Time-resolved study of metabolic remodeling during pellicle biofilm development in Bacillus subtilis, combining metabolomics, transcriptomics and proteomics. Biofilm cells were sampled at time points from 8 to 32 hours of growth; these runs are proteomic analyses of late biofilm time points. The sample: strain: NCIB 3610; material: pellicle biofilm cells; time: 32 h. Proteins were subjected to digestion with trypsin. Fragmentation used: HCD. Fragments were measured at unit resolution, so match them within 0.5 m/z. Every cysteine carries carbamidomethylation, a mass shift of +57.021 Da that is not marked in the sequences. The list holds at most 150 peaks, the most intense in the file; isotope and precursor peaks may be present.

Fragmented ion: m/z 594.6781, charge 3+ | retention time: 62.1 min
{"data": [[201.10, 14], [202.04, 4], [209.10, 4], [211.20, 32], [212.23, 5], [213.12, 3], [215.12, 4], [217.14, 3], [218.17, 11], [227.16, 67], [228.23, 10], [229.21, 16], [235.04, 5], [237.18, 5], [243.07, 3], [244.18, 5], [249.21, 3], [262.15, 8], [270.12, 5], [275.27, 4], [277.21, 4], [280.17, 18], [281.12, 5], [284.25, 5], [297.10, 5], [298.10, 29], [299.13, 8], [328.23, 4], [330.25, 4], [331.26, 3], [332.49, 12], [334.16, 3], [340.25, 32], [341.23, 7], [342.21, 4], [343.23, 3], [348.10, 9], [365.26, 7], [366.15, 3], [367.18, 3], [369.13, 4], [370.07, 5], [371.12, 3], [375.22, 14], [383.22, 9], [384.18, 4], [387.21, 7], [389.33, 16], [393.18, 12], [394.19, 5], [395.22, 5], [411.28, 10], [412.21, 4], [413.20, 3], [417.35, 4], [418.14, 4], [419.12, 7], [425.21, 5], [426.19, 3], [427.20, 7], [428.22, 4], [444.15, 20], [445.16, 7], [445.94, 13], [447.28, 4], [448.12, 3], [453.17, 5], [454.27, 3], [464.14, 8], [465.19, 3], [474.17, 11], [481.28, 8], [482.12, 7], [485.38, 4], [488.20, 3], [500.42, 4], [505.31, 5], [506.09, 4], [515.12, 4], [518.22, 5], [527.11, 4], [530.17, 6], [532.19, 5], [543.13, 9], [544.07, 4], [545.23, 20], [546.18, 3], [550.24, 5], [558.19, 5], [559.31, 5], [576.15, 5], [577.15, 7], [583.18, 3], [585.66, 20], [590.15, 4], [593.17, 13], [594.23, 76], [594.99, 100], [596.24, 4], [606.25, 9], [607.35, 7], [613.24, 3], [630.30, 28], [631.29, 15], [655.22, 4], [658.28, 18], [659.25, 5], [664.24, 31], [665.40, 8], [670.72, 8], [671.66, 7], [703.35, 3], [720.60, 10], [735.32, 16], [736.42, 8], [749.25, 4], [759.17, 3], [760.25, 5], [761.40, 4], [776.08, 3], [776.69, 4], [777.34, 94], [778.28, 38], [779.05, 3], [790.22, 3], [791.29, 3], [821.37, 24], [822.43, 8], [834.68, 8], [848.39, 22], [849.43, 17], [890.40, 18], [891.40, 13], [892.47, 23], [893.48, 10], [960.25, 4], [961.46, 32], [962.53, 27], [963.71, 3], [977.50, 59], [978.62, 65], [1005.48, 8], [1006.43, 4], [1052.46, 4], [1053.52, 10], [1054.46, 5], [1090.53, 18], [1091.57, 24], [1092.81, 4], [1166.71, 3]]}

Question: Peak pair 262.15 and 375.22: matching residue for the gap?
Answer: Here the gap is 113.07, a match for leucine or isoleucine (L/I) with its residue mass of 113.08.

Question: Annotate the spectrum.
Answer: 777.34 is b7; 778.28 is b7 13C; 961.46 is b9; 664.24 is b6; 821.37 is y7; 892.47 is y8; 545.23 is y5; 658.28 is y6; 890.40 is b8; 389.33 is b7^2; 375.22 is y3; 445.94 is b8^2; 332.49 is b6^2; 474.17 is y4; 411.28 is y7^2; 893.48 is y8 13C; 822.43 is y7 13C; 262.15 is y2; 481.28 is b9^2; 464.14 is b4; 665.40 is b6 13C; 1005.48 is y9; 659.25 is y6 13C; 1006.43 is y9 13C; 209.10 is a2; 546.18 is y5 13C; 465.19 is b4 13C

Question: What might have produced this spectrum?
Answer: {"HVLNEALLAYLAVLDK": "99%"}

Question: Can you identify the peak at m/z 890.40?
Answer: m/z 890.40: b8, the first 8 residues (HVLNEALL), charge 1+.